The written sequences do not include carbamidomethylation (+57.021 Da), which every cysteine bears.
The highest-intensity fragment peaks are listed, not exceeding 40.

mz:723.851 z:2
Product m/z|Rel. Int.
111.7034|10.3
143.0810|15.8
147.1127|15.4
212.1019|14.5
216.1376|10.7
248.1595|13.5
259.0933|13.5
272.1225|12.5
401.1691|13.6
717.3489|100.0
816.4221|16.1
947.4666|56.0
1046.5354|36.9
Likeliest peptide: AAEEVMVPATSGER - fairly confident, 90%
PTMs: none; Chemical formula: C59H99N17O23S; Calculated mass: 1445.6820 Da; Intensity explained: 80%
Explained peaks: y7 at 717.3489, y9 at 947.4666, y10 at 1046.5354, y8 at 816.4221, b2 at 143.0810, b4 at 401.1691, internal EE at 259.0933, b3 at 272.1225

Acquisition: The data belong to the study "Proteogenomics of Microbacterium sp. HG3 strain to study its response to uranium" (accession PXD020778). Derived from Microbacterium sp. Recorded for this sample: strain: HG3. The protease here was trypsin. Spectrometer: Q Exactive HF.